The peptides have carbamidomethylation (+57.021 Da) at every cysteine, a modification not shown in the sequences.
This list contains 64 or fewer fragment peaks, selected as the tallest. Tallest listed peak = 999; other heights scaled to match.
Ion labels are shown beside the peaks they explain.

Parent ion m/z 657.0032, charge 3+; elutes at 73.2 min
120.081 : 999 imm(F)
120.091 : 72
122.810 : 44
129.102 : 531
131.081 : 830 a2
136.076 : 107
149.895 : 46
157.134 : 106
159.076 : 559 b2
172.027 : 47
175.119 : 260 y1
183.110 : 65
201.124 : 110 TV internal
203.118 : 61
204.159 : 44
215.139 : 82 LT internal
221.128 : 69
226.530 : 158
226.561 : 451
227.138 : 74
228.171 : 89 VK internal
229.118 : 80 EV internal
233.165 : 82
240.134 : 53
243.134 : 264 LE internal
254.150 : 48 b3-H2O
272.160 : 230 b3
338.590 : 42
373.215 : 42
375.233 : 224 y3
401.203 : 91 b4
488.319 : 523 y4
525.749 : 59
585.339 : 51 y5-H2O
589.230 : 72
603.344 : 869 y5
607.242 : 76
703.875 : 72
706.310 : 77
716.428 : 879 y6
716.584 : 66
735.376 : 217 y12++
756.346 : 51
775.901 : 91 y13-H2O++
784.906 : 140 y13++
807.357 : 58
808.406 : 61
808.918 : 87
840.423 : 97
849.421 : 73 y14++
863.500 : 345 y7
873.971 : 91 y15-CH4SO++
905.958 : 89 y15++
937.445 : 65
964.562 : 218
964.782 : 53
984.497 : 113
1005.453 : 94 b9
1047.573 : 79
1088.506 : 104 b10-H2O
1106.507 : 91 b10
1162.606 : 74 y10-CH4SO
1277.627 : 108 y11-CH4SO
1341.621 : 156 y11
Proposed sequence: SALEVKDDM[+15.9949]TFLDLTVR
P(correct): 99%
Precursor error: +0.2 ppm
Explained intensity: 70%
Observed mass: 1967.988 Da

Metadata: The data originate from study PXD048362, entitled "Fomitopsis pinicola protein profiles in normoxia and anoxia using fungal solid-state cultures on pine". Sample from Fomitopsis pinicola. Proteolysis was carried out with trypsin. Mass spectrometer used: Orbitrap Exploris 480.